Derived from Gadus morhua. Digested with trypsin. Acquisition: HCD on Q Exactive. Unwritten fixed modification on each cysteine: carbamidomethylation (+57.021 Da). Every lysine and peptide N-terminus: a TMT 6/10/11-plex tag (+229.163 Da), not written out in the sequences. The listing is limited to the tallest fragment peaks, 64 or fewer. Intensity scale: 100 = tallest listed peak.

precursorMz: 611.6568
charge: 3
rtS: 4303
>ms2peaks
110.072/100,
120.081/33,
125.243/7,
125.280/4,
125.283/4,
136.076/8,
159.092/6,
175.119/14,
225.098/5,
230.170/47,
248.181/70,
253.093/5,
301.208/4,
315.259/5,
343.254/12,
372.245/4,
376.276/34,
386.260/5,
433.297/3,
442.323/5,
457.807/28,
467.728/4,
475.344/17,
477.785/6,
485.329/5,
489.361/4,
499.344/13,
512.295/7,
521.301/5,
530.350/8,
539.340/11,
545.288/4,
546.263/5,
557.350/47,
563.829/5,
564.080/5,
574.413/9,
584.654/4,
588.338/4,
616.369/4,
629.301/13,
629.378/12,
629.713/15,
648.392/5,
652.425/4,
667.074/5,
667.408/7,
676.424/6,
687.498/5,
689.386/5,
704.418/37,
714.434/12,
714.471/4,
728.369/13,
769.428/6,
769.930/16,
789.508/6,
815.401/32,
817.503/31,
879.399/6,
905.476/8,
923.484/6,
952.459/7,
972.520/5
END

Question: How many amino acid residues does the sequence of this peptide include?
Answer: Its length is 14 residues.

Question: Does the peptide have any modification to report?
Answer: Yes, oxidation on M9.

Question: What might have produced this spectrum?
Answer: IVDFLHSVM[+15.9949]AQGDR
P(correct): 99%

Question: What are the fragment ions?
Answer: 110.07: immonium H, 557.35: b3, 230.17: cleaved tag, 704.42: b4, 120.08: immonium F, 815.40: y8-CH4SO, 817.50: b5, 175.12: y1, 728.37: y7-CH4SO, 629.30: y6-CH4SO, 343.25: b1, 539.34: b3-H2O, 952.46: y9-CH4SO, 512.30: b7-H2O 2+, 879.40: y8, 477.79: b6 2+, 789.51: a5, 676.42: a4, 546.26: y5, 521.30: b7 2+, 315.26: a1, 442.32: b2